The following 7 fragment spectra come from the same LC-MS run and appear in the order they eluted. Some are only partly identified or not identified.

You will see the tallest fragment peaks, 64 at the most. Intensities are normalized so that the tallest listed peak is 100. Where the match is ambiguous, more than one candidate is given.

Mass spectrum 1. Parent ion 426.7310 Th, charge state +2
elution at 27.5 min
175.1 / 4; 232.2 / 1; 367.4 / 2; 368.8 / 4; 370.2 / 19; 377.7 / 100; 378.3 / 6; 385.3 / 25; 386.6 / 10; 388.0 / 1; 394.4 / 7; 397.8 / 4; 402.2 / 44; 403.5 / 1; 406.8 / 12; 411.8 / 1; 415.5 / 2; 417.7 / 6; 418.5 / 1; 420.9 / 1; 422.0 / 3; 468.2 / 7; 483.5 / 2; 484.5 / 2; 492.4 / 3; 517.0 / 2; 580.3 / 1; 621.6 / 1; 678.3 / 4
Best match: unassigned

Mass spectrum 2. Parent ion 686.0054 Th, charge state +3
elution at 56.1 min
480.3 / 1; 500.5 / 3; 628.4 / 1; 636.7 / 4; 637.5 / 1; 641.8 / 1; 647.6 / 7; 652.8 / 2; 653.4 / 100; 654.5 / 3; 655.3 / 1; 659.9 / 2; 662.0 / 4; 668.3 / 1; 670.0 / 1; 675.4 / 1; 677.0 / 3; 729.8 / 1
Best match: [+229.1629]-RADQLADESLES[+79.9663]TRR
Match probability: 10%
Alternative assignments: [+229.1629]-RADQLADES[+79.9663]LESTRR - 10%; [+229.1629]-RADQLADESLEST[+79.9663]RR - 5%
Localization is not certain.
Matched peaks, taking the likeliest candidate:
480.3 / 1 "unknown"; 500.5 / 3 "b7(2+)"; 628.4 / 1 "unknown"; 636.7 / 4 "unknown"; 637.5 / 1 "unknown"; 641.8 / 1 "unknown"; 647.6 / 7 "unknown"; 652.8 / 2 "unknown"; 653.4 / 100 "prec-98(3+)"; 654.5 / 3 "unknown"; 655.3 / 1 "unknown"; 659.9 / 2 "unknown"; 662.0 / 4 "unknown"; 668.3 / 1 "unknown"; 670.0 / 1 "unknown"; 675.4 / 1 "unknown"; 677.0 / 3 "unknown"; 729.8 / 1 "unknown"

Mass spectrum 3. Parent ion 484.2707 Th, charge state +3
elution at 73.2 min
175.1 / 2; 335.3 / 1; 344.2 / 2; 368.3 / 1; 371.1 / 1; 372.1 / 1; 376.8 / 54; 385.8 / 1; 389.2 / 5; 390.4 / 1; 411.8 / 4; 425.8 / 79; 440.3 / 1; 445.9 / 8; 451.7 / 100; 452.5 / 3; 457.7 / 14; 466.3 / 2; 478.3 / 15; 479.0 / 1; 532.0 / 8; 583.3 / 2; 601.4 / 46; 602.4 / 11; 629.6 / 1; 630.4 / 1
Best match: no confident match

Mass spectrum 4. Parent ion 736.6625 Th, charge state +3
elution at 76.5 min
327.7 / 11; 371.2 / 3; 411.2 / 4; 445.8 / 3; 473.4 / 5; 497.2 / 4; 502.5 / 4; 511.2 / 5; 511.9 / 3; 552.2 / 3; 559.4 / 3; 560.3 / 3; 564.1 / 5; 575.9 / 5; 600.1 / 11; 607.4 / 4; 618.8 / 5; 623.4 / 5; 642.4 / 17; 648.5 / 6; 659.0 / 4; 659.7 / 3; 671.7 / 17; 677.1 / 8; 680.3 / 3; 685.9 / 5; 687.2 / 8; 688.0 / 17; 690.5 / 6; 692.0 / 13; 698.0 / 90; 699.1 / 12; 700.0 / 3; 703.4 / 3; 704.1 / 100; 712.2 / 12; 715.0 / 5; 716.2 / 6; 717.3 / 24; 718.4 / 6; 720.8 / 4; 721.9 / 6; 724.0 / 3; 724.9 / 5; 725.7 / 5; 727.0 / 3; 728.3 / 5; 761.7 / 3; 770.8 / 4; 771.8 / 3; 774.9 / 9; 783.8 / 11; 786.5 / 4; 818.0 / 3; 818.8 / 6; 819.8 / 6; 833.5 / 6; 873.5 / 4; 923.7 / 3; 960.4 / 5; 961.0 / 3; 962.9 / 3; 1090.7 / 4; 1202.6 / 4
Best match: [+229.1629]-RAS[+79.9663]QSS[+79.9663]LESSSGPPC[+57.0215]IR
Match probability: 50%
Alternative assignments: [+229.1629]-RAS[+79.9663]QS[+79.9663]SLESSSGPPC[+57.0215]IR - 40%; [+229.1629]-RASQS[+79.9663]S[+79.9663]LESSSGPPC[+57.0215]IR - 10%
Localization is not certain.
From protein: Regulating synaptic membrane exocytosis protein 1 (Rims1, Q99NE5)
Matched peaks, taking the likeliest candidate:
327.7 / 11 "b4-98(2+)"; 371.2 / 3 "b5-98(2+)"; 411.2 / 4 "unknown"; 445.8 / 3 "unknown"; 473.4 / 5 "unknown"; 497.2 / 4 "unknown"; 502.5 / 4 "unknown"; 511.2 / 5 "b7-98(2+)"; 511.9 / 3 "unknown"; 552.2 / 3 "unknown"; 559.4 / 3 "unknown"; 560.3 / 3 "unknown"; 564.1 / 5 "unknown"; 575.9 / 5 "b8-98(2+)"; 600.1 / 11 "unknown"; 607.4 / 4 "unknown"; 618.8 / 5 "unknown"; 623.4 / 5 "unknown"; 642.4 / 17 "y5"; 648.5 / 6 "unknown"; 659.0 / 4 "unknown"; 659.7 / 3 "unknown"; 671.7 / 17 "unknown"; 677.1 / 8 "unknown"; 680.3 / 3 "unknown"; 685.9 / 5 "unknown"; 687.2 / 8 "unknown"; 688.0 / 17 "unknown"; 690.5 / 6 "unknown"; 692.0 / 13 "unknown"; 698.0 / 90 "unknown"; 699.1 / 12 "unknown"; 700.0 / 3 "unknown"; 703.4 / 3 "unknown"; 704.1 / 100 "prec-98(3+)"; 712.2 / 12 "b10(2+)"; 715.0 / 5 "unknown"; 716.2 / 6 "unknown"; 717.3 / 24 "unknown"; 718.4 / 6 "unknown"; 720.8 / 4 "unknown"; 721.9 / 6 "unknown"; 724.0 / 3 "unknown"; 724.9 / 5 "unknown"; 725.7 / 5 "unknown"; 727.0 / 3 "unknown"; 728.3 / 5 "unknown"; 761.7 / 3 "unknown"; 770.8 / 4 "unknown"; 771.8 / 3 "unknown"; 774.9 / 9 "b12-18(2+)"; 783.8 / 11 "unknown"; 786.5 / 4 "unknown"; 818.0 / 3 "unknown"; 818.8 / 6 "unknown"; 819.8 / 6 "unknown"; 833.5 / 6 "unknown"; 873.5 / 4 "y8"; 923.7 / 3 "unknown"; 960.4 / 5 "y9"; 961.0 / 3 "b15(2+)"; 962.9 / 3 "unknown"; 1090.7 / 4 "unknown"; 1202.6 / 4 "y11"

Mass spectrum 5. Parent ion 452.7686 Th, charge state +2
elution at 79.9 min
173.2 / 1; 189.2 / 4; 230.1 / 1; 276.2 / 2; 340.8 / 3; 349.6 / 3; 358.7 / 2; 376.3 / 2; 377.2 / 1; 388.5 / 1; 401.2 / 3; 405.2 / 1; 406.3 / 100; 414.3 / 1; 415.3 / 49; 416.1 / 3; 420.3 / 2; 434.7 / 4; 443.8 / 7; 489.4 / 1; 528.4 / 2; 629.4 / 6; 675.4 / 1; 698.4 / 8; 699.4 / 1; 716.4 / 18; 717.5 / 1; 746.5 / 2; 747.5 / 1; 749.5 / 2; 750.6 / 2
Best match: [+229.1629]-ANITSLG
Match probability: 80%
Matched peaks:
173.2 / 1 "unknown"; 189.2 / 4 "y2"; 230.1 / 1 "unknown"; 276.2 / 2 "y3"; 340.8 / 3 "unknown"; 349.6 / 3 "unknown"; 358.7 / 2 "unknown"; 376.3 / 2 "unknown"; 377.2 / 1 "unknown"; 388.5 / 1 "unknown"; 401.2 / 3 "unknown"; 405.2 / 1 "unknown"; 406.3 / 100 "unknown"; 414.3 / 1 "unknown"; 415.3 / 49 "b2"; 416.1 / 3 "b2 13C"; 420.3 / 2 "unknown"; 434.7 / 4 "unknown"; 443.8 / 7 "prec-18(2+)"; 489.4 / 1 "unknown"; 528.4 / 2 "b3"; 629.4 / 6 "b4"; 675.4 / 1 "unknown"; 698.4 / 8 "b5-18"; 699.4 / 1 "unknown"; 716.4 / 18 "b5"; 717.5 / 1 "b5 13C"; 746.5 / 2 "unknown"; 747.5 / 1 "unknown"; 749.5 / 2 "unknown"; 750.6 / 2 "unknown"

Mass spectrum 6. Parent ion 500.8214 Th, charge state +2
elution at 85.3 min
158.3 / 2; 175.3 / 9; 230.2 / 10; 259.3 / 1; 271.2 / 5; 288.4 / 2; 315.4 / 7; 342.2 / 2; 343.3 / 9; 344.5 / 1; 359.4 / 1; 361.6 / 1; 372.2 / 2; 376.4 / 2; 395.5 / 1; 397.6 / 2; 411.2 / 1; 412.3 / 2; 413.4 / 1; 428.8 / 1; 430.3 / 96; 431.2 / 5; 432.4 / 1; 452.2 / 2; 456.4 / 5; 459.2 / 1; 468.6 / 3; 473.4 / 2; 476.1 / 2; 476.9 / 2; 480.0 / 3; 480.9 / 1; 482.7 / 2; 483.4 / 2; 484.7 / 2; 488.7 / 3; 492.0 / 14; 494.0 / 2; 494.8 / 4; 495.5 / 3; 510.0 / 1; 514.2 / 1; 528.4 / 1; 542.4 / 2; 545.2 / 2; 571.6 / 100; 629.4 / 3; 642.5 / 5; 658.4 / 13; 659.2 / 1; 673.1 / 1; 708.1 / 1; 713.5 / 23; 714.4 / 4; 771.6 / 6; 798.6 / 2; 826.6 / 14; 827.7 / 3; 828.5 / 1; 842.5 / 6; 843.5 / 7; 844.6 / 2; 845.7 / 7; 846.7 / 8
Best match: [+229.1629]-IIDAALR
Match probability: 95%
Chemical formula: C42[13C]4H82N11[15N]O12
Error: +0.3 ppm
From protein: Cytochrome c oxidase subunit 5A, mitochondrial (Cox5a, P12787)
Matched peaks:
158.3 / 2 "y1-17"; 175.3 / 9 "y1"; 230.2 / 10 "unknown"; 259.3 / 1 "unknown"; 271.2 / 5 "y2-17"; 288.4 / 2 "unknown"; 315.4 / 7 "a1"; 342.2 / 2 "y3-17"; 343.3 / 9 "b1"; 344.5 / 1 "unknown"; 359.4 / 1 "unknown"; 361.6 / 1 "unknown"; 372.2 / 2 "unknown"; 376.4 / 2 "unknown"; 395.5 / 1 "unknown"; 397.6 / 2 "unknown"; 411.2 / 1 "unknown"; 412.3 / 2 "unknown"; 413.4 / 1 "unknown"; 428.8 / 1 "unknown"; 430.3 / 96 "y4"; 431.2 / 5 "y4 13C"; 432.4 / 1 "unknown"; 452.2 / 2 "unknown"; 456.4 / 5 "b2"; 459.2 / 1 "unknown"; 468.6 / 3 "unknown"; 473.4 / 2 "unknown"; 476.1 / 2 "unknown"; 476.9 / 2 "unknown"; 480.0 / 3 "unknown"; 480.9 / 1 "unknown"; 482.7 / 2 "unknown"; 483.4 / 2 "unknown"; 484.7 / 2 "unknown"; 488.7 / 3 "unknown"; 492.0 / 14 "prec-18(2+)"; 494.0 / 2 "unknown"; 494.8 / 4 "unknown"; 495.5 / 3 "unknown"; 510.0 / 1 "unknown"; 514.2 / 1 "unknown"; 528.4 / 1 "unknown"; 542.4 / 2 "unknown"; 545.2 / 2 "unknown"; 571.6 / 100 "b3"; 629.4 / 3 "unknown"; 642.5 / 5 "b4"; 658.4 / 13 "y6"; 659.2 / 1 "unknown"; 673.1 / 1 "unknown"; 708.1 / 1 "unknown"; 713.5 / 23 "b5"; 714.4 / 4 "b5 13C"; 771.6 / 6 "unknown"; 798.6 / 2 "unknown"; 826.6 / 14 "b6"; 827.7 / 3 "b6 13C"; 828.5 / 1 "unknown"; 842.5 / 6 "unknown"; 843.5 / 7 "unknown"; 844.6 / 2 "unknown"; 845.7 / 7 "unknown"; 846.7 / 8 "unknown"

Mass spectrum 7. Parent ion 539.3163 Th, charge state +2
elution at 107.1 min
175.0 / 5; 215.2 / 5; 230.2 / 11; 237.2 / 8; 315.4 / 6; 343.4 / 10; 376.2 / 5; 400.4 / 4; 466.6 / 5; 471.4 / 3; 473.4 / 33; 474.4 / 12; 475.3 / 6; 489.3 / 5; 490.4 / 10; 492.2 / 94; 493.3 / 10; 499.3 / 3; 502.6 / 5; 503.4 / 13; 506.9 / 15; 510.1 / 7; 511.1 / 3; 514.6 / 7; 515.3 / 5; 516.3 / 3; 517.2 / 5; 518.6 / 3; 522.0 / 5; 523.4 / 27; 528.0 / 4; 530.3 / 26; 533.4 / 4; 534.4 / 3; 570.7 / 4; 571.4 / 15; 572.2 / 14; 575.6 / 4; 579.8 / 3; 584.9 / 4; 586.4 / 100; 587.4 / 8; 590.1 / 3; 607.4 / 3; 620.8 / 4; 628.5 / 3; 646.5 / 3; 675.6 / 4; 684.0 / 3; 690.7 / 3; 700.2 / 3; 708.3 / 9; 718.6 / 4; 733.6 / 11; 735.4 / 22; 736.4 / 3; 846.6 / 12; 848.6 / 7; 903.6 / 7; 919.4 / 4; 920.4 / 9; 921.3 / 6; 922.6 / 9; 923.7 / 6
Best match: [+229.1629]-IGADFLGR
Match probability: 90%
Chemical formula: C46[13C]4H81N12[15N]O13
Error: -0.1 ppm
From protein: Aspartate aminotransferase, cytoplasmic (Got1, P05201)
Matched peaks:
175.0 / 5 "unknown"; 215.2 / 5 "y2-17"; 230.2 / 11 "unknown"; 237.2 / 8 "unknown"; 315.4 / 6 "a1"; 343.4 / 10 "b1"; 376.2 / 5 "unknown"; 400.4 / 4 "b2"; 466.6 / 5 "unknown"; 471.4 / 3 "b3"; 473.4 / 33 "unknown"; 474.4 / 12 "unknown"; 475.3 / 6 "unknown"; 489.3 / 5 "unknown"; 490.4 / 10 "unknown"; 492.2 / 94 "y4"; 493.3 / 10 "y4 13C"; 499.3 / 3 "unknown"; 502.6 / 5 "unknown"; 503.4 / 13 "unknown"; 506.9 / 15 "unknown"; 510.1 / 7 "unknown"; 511.1 / 3 "unknown"; 514.6 / 7 "unknown"; 515.3 / 5 "unknown"; 516.3 / 3 "unknown"; 517.2 / 5 "unknown"; 518.6 / 3 "unknown"; 522.0 / 5 "unknown"; 523.4 / 27 "unknown"; 528.0 / 4 "unknown"; 530.3 / 26 "prec-18(2+)"; 533.4 / 4 "unknown"; 534.4 / 3 "unknown"; 570.7 / 4 "unknown"; 571.4 / 15 "unknown"; 572.2 / 14 "unknown"; 575.6 / 4 "unknown"; 579.8 / 3 "unknown"; 584.9 / 4 "unknown"; 586.4 / 100 "b4"; 587.4 / 8 "b4 13C"; 590.1 / 3 "unknown"; 607.4 / 3 "y5"; 620.8 / 4 "unknown"; 628.5 / 3 "unknown"; 646.5 / 3 "unknown"; 675.6 / 4 "unknown"; 684.0 / 3 "unknown"; 690.7 / 3 "unknown"; 700.2 / 3 "unknown"; 708.3 / 9 "unknown"; 718.6 / 4 "unknown"; 733.6 / 11 "b5"; 735.4 / 22 "y7"; 736.4 / 3 "y7 13C"; 846.6 / 12 "b6"; 848.6 / 7 "unknown"; 903.6 / 7 "b7"; 919.4 / 4 "unknown"; 920.4 / 9 "unknown"; 921.3 / 6 "unknown"; 922.6 / 9 "unknown"; 923.7 / 6 "unknown"

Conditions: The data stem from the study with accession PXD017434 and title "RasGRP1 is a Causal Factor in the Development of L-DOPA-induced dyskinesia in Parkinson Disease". Origin (species): Mus musculus. Experimental condition: material: striatum; treatment: L-DOPA; extract: phosphopeptide enrichment (Fe-NTA). Digest: trypsin. The instrument was Orbitrap Fusion, and the fragmentation method was CID. Fragments were measured at unit resolution, so match them within 0.5 m/z.